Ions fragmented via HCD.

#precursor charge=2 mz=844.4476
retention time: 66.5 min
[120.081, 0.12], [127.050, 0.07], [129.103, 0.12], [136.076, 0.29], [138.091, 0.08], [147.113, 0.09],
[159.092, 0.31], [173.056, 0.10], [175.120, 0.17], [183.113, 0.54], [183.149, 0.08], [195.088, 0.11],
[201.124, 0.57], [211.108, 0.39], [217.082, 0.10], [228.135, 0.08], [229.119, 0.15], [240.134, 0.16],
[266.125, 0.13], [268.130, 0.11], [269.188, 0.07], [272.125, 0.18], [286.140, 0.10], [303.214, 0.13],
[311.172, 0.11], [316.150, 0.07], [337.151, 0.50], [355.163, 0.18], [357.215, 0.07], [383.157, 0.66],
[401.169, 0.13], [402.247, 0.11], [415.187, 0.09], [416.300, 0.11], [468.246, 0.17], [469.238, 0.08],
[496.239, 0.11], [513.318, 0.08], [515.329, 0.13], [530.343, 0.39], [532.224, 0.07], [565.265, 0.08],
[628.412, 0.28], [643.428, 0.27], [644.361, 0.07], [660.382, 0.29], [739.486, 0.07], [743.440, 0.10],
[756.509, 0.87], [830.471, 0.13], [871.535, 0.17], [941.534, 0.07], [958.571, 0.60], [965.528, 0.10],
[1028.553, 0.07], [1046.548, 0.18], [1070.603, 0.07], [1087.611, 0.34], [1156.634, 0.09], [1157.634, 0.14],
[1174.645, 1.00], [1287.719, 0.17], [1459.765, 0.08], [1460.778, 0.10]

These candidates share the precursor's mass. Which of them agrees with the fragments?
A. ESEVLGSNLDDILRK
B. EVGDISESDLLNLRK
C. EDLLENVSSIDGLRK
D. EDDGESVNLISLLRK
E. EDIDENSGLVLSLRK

Option B. Compare the matched b and y ions: 4 for A, 16 for B, 3 for C, 3 for D and 3 for E.

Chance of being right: 99%
Peaks accounted for:
mz,ion
129.103,y(1)-H2O
147.113,y(1)
173.056,internal-GD
201.124,a(2)
211.108,b(2)-H2O
217.082,internal-SE
228.135,internal-LN
229.119,b(2)
268.130,b(3)-H2O
272.125,internal-VGD
286.140,b(3)
303.214,y(2)
316.150,internal-DIS
383.157,b(4)-H2O
401.169,b(4)
416.300,y(3)
496.239,b(5)-H2O
513.318,y(4)-NH3
530.343,y(4)
643.428,y(5)
644.361,y(11)^2+
739.486,y(6)-NH3
756.509,y(6)
871.535,y(7)
941.534,y(8)-NH3
958.571,y(8)
1087.611,y(9)
1156.634,y(10)-H2O
1174.645,y(10)
1287.719,y(11)
1459.765,y(13)
1460.778,y(13) iso1